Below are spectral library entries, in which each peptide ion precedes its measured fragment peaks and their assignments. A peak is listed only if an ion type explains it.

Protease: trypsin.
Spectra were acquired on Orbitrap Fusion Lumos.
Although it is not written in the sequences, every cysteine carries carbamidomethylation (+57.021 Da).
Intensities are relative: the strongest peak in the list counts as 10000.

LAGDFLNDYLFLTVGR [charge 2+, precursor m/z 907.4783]
157.133, 2594 a2
173.128, 1081 int. TV-CO
175.118, 5311 y1
185.128, 3278 b2
197.128, 1211 int. LT-H2O
201.122, 3929 int. TV
215.138, 1184 int. LT
233.165, 2071 int. FL-CO
242.149, 1469 b3
244.093, 2397 int. AGD
261.159, 1750 int. FL
357.175, 2805 b4
432.254, 2999 y4
476.248, 1316 a5
486.237, 1161 b5-H2O
504.244, 1627 b5
692.407, 6311 y6
805.492, 3207 y7
968.552, 5904 y8
1197.620, 10000 y10
1310.715, 5811 y11
1457.775, 3564 y12
1629.826, 1576 y14
Confidence: very high, 99%

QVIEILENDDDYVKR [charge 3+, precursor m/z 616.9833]
175.119, 4699 y1
185.165, 4608 int. VI-CO
199.180, 2098 int. IL-CO
200.139, 6896 a2
210.124, 2096 b2-H2O
213.160, 1527 int. VI
215.139, 6227 int. IE-CO
227.175, 1268 int. IL
228.134, 3171 b2
243.134, 10000 int. IE
303.214, 1902 y2
323.208, 1168 b3-H2O
324.193, 2257 b3-NH3
356.219, 2810 int. IEI
385.257, 1736 y3-NH3
398.205, 1145 y6++
402.283, 1840 y3
452.250, 4602 b4-H2O
512.738, 2740 y8++
565.340, 8415 y4
568.254, 2461 y9-H2O++
577.260, 2434 y9++
611.307, 1219 prec-NH3+++
633.802, 4403 y10++
678.417, 2018 b6-H2O
680.372, 3819 y5
690.346, 1481 y11++
754.863, 1256 y12++
795.399, 4262 y6
807.455, 1090 b7-H2O
811.413, 1649 y13++
910.425, 4183 y7
1007.444, 2444 y8-NH3
1024.467, 8475 y8
1135.499, 2268 y9-H2O
1136.490, 3030 y9-NH3
1153.511, 7408 y9
1249.571, 1176 y10-NH3
1266.589, 4750 y10
1379.677, 1022 y11
Confidence: very high, 99%

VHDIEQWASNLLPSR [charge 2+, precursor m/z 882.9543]
159.076, 1655 int. AS
175.119, 2954 y1
201.124, 1801 int. DI-CO
209.140, 2079 a2
229.119, 1902 int. DI
237.135, 9458 b2
253.093, 3296 int. HD
334.148, 1669 b3-H2O
342.178, 1110 y3-NH3
352.162, 10000 b3
359.204, 7075 y3
366.176, 953 int. HDI
465.244, 1830 b4
472.286, 1764 y4
594.285, 1575 b5
722.344, 1462 b6
786.444, 2683 y7
833.416, 2729 y14++
857.481, 4602 y8
1043.556, 4951 y9
1154.592, 1209 y10-NH3
1171.615, 4365 y10
1282.650, 989 y11-H2O
1300.656, 6831 y11
1413.732, 3909 y12
1511.743, 1421 y13-NH3
1528.763, 7866 y13
Confidence: very high, 99%

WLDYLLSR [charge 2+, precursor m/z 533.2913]
136.075, 1254 imm. Y
159.091, 4688 imm. W
173.128, 757 int. LS-CO
175.118, 2025 y1
201.123, 630 int. LS
245.125, 317 y2-NH3
251.102, 420 int. DY-CO
262.150, 817 y2
272.175, 4548 a2
279.097, 590 int. DY
300.169, 605 b2
358.208, 479 y3-NH3
375.234, 1388 y3
392.180, 842 int. LDY
488.318, 1403 y4
651.382, 4573 y5
766.408, 10000 y6
879.493, 4790 y7
Confidence: very high, 99%

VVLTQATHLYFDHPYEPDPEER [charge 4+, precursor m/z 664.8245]
171.148, 6411 a2
175.118, 2036 y1
187.143, 878 int. LT-CO
197.128, 648 int. LT-H2O
199.143, 2991 b2
213.086, 621 int. PD
215.138, 789 int. LT
230.113, 696 int. TQ
233.128, 953 int. PY-CO
261.122, 1138 int. PY
304.161, 1842 y2
390.165, 1162 int. PYE
530.256, 10000 y4
566.252, 1575 y9++
742.335, 3369 y6
782.355, 1832 y19+++
820.046, 1187 y20+++
847.365, 795 y13++
853.381, 894 y7-H2O
871.381, 1743 y7
903.899, 1320 y14++
972.436, 882 y15++
1022.962, 1233 y16++
1034.441, 1461 y8
1058.477, 958 y17++
1131.494, 3586 y9
1268.557, 618 y10
Confidence: very high, 99%